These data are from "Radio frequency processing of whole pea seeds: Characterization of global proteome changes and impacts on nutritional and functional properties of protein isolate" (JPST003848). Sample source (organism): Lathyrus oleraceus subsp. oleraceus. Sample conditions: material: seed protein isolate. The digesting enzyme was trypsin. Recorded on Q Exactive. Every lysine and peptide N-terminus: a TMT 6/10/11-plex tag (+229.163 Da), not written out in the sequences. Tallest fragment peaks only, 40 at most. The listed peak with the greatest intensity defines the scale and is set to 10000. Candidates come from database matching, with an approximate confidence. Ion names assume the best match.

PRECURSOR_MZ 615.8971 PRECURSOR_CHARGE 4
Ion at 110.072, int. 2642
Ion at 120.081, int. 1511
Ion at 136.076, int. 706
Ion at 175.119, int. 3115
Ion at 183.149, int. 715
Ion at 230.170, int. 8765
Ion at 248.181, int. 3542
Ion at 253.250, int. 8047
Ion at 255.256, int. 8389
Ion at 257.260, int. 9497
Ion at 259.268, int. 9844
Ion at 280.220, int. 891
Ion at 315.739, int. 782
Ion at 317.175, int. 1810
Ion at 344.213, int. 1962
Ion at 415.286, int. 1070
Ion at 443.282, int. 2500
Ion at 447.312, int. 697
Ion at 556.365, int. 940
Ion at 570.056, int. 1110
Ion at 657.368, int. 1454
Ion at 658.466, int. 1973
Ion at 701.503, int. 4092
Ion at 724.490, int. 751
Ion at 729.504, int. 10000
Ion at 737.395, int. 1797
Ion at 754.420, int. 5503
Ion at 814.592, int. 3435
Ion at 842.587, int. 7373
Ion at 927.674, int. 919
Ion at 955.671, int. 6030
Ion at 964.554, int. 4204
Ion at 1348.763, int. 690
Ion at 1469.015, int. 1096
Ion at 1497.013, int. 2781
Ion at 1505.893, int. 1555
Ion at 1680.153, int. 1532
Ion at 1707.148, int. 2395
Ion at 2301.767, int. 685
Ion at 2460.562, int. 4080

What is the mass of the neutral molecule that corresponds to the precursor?
2459.559 Da = 4 × (m/z − 1.00728).

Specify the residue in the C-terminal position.
Arginine, written R.

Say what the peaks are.
mz,ion
175.119,y1
657.368,y6
754.420,y7
964.554,y9
1505.893,y12
658.466,b2
729.504,b3
842.587,b4
955.671,b5
1497.013,b8
1707.148,b10
737.395,y7-NH3
701.503,a3
814.592,a4
927.674,a5
1469.015,a8
2460.562,precursor
230.170,cleaved tag

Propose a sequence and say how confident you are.
KAALLPSKPLPPSQAVR
Confidence: 99%
Alternative assignments: none

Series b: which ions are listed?
b2, b3, b4, b5, b8 and b10.

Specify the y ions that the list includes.
y1, y6, y7, y9 and y12.

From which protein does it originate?
Hyaluronan/mRNA-binding protein domain-containing protein (KIW84_046335, A0A9D5AT22, Pisum sativum), residues 50 to 66.

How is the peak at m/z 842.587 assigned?
The peak at m/z 842.587 is assigned to b4, which represents the first 4 residues (KAAL), charge 1+.